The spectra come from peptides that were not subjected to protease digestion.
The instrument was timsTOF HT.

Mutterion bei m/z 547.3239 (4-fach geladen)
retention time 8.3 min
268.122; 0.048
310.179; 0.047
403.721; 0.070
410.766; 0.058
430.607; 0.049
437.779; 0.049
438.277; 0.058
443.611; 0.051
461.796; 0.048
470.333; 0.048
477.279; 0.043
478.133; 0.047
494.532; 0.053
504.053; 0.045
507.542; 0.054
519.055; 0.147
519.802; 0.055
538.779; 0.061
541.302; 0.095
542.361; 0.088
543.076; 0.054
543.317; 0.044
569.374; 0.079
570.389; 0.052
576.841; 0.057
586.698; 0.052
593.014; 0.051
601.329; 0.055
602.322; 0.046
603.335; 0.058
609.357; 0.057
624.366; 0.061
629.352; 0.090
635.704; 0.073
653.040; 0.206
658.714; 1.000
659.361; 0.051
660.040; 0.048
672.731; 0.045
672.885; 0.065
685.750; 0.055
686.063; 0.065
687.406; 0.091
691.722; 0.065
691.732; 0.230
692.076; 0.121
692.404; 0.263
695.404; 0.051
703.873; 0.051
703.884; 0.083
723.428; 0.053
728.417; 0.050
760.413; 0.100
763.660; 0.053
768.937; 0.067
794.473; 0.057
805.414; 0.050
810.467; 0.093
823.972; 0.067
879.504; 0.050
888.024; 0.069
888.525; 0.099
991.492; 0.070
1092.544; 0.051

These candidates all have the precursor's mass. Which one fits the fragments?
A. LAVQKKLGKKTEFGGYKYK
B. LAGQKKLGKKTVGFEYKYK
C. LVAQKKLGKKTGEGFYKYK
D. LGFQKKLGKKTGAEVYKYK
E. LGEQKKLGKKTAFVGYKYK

LVAQKKLGKKTGEGFYKYK, candidate C.

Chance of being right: 99%
Labelled peaks: 658.71 is y(17)^3, 691.73 is y(18)^3, 519.06 is y(18)^4, 888.53 is y(15)^2 iso1, 991.49 is y(8), 888.02 is y(15)^2, 823.97 is y(14)^2, 410.77 is b(8)-H2O^2, 438.28 is y(3), 601.33 is y(4), 543.08 is precursor-NH3^4, 1092.54 is y(9), 805.41 is y(6), 879.50 is y(15)-NH3^2, 310.18 is y(2)